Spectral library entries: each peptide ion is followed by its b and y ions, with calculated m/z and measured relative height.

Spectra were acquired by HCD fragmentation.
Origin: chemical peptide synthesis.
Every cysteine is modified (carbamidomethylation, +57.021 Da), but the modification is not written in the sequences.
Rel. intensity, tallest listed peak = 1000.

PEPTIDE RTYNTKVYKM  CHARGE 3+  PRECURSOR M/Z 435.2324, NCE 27
mass=150.058, height=890 (y1)
mass=258.156, height=100 (b2)
mass=268.135, height=30 (b4++)
mass=270.646, height=30 (y4++)
mass=278.153, height=370 (y2)
mass=318.659, height=10 (b5++)
mass=334.694, height=80 (y5++)
mass=382.706, height=80 (b6++)
mass=385.217, height=80 (y6++)
mass=421.219, height=370 (b3)
mass=432.240, height=460 (b7++)
mass=441.217, height=330 (y3)
mass=513.772, height=420 (b8++)
mass=535.262, height=640 (b4)
mass=540.285, height=580 (y4)
mass=577.819, height=1000 (b9++)
mass=636.310, height=580 (b5)
mass=668.380, height=170 (y5)
mass=764.405, height=260 (b6)
mass=769.428, height=40 (y6)
mass=863.473, height=360 (b7)
mass=883.471, height=10 (y7)
mass=1026.537, height=200 (b8)

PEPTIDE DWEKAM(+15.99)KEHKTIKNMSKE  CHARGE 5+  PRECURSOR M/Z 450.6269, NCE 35
mass=148.060, height=1000 (y1)
mass=247.618, height=30 (y4++)
mass=276.155, height=303 (y2)
mass=302.114, height=242 (b2)
mass=304.639, height=76 (y5++)
mass=363.187, height=424 (y3)
mass=368.687, height=106 (y6++)
mass=405.889, height=151 (y10+++)
mass=425.229, height=76 (y7++)
mass=448.903, height=30 (y11+++)
mass=475.752, height=151 (y8++)
mass=491.601, height=76 (y12+++)
mass=494.228, height=273 (y4)
mass=539.800, height=76 (y9++)
mass=540.613, height=45 (y13+++)
mass=564.292, height=167 (y14+++)
mass=606.990, height=45 (y15+++)
mass=608.271, height=182 (y5)
mass=650.005, height=30 (y16+++)
mass=672.851, height=45 (y11++)
mass=736.366, height=61 (y6)
mass=736.898, height=30 (y12++)
mass=950.498, height=30 (y8)

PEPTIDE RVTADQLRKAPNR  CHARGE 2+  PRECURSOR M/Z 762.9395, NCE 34
mass=175.119, height=70 (y1)
mass=386.215, height=40 (y3)
mass=428.262, height=10 (b4)
mass=457.252, height=20 (y4)
mass=491.799, height=40 (y8++)
mass=534.817, height=10 (b9++)
mass=543.289, height=310 (b5)
mass=585.347, height=40 (y5)
mass=671.347, height=10 (b6)
mass=675.884, height=240 (b12++)
mass=684.889, height=1000 (y12++)
mass=940.532, height=10 (b8)
mass=982.590, height=110 (y8)
mass=1097.617, height=10 (y9)
mass=1350.760, height=20 (b12)
mass=1368.771, height=20 (y12)

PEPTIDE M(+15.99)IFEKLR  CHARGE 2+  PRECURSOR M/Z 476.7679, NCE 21
mass=175.119, height=130 (y1)
mass=261.127, height=300 (b2)
mass=288.203, height=100 (y2)
mass=346.708, height=110 (y5++)
mass=403.250, height=40 (y6++)
mass=408.195, height=120 (b3)
mass=416.298, height=200 (y3)
mass=537.238, height=110 (b4)
mass=545.341, height=250 (y4)
mass=665.333, height=20 (b5)
mass=692.409, height=1000 (y5)
mass=778.417, height=60 (b6)
mass=805.493, height=60 (y6)

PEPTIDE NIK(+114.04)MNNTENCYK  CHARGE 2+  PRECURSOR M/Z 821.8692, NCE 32
mass=147.113, height=260 (y1)
mass=470.207, height=280 (y3)
mass=470.272, height=480 (b3)
mass=584.250, height=190 (y4)
mass=708.306, height=250 (y10++)
mass=713.292, height=220 (y5)
mass=764.848, height=210 (y11++)
mass=814.340, height=320 (y6)
mass=928.383, height=280 (y7)
mass=1042.426, height=930 (y8)
mass=1173.466, height=1000 (y9)
mass=1415.604, height=290 (y10)

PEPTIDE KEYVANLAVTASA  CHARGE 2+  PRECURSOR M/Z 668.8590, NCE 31
mass=177.087, height=1000 (y2)
mass=248.124, height=197 (y3)
mass=258.145, height=85 (b2)
mass=349.172, height=183 (y4)
mass=353.182, height=141 (b6++)
mass=409.724, height=324 (b7++)
mass=421.208, height=70 (b3)
mass=445.243, height=394 (b8++)
mass=494.777, height=141 (b9++)
mass=520.277, height=225 (b4)
mass=545.301, height=282 (b10++)
mass=591.314, height=197 (b5)
mass=624.335, height=70 (b12++)
mass=705.357, height=310 (b6)
mass=818.441, height=606 (b7)
mass=889.478, height=930 (b8)
mass=988.546, height=479 (b9)
mass=1089.594, height=183 (b10)
mass=1160.631, height=99 (b11)

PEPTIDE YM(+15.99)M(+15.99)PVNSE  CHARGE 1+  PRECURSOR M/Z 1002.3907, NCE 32
mass=235.092, height=70 (y2)
mass=311.106, height=980 (b2)
mass=349.135, height=230 (y3)
mass=448.204, height=40 (y4)
mass=458.141, height=890 (b3)
mass=545.257, height=1000 (y5)
mass=555.194, height=60 (b4)
mass=654.263, height=290 (b5)
mass=692.292, height=220 (y6)
mass=768.305, height=40 (b6)
mass=855.338, height=40 (b7)

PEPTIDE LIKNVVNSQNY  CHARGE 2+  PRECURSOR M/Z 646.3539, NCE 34
mass=182.081, height=917 (y1)
mass=227.175, height=495 (b2)
mass=284.694, height=10 (b5++)
mass=296.124, height=1000 (y2)
mass=334.229, height=31 (b6++)
mass=355.270, height=124 (b3)
mass=391.250, height=93 (b7++)
mass=424.183, height=103 (y3)
mass=434.766, height=124 (b8++)
mass=469.313, height=546 (b4)
mass=498.795, height=21 (b9++)
mass=511.215, height=52 (y4)
mass=555.817, height=10 (b10++)
mass=568.382, height=567 (b5)
mass=667.450, height=371 (b6)
mass=724.326, height=21 (y6)
mass=781.493, height=144 (b7)
mass=868.525, height=31 (b8)
mass=996.584, height=62 (b9)
mass=1065.532, height=113 (y9)
mass=1110.627, height=31 (b10)
mass=1178.616, height=21 (y10)

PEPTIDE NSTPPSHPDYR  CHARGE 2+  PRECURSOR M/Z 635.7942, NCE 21
mass=202.082, height=120 (b2)
mass=303.130, height=70 (b3)
mass=338.182, height=370 (y2)
mass=484.733, height=1000 (y8++)
mass=535.257, height=210 (y9++)
mass=550.262, height=100 (y4)
mass=578.773, height=30 (y10++)
mass=687.321, height=20 (y5)
mass=721.326, height=80 (b7)
mass=871.406, height=80 (y7)
mass=933.406, height=290 (b9)
mass=968.458, height=460 (y8)
mass=1069.506, height=10 (y9)

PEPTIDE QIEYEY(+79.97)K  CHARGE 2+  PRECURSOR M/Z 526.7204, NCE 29
mass=147.113, height=80 (y1)
mass=242.150, height=110 (b2)
mass=341.628, height=50 (y4++)
mass=371.193, height=10 (b3)
mass=390.142, height=760 (y2)
mass=519.185, height=480 (y3)
mass=682.248, height=1000 (y4)
mass=811.291, height=490 (y5)
mass=906.328, height=40 (b6)
mass=924.375, height=100 (y6)

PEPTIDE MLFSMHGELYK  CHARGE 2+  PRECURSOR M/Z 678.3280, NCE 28
mass=147.113, height=280 (y1)
mass=245.132, height=490 (b2)
mass=310.176, height=170 (y2)
mass=392.200, height=60 (b3)
mass=423.260, height=90 (y3)
mass=482.731, height=90 (y8++)
mass=552.303, height=50 (y4)
mass=556.266, height=680 (y9++)
mass=609.324, height=300 (y5)
mass=612.808, height=310 (y10++)
mass=746.383, height=420 (y6)
mass=877.424, height=270 (y7)
mass=933.396, height=130 (b8)
mass=964.456, height=640 (y8)
mass=1046.480, height=250 (b9)
mass=1111.524, height=1000 (y9)
mass=1209.543, height=110 (b10)
mass=1224.608, height=170 (y10)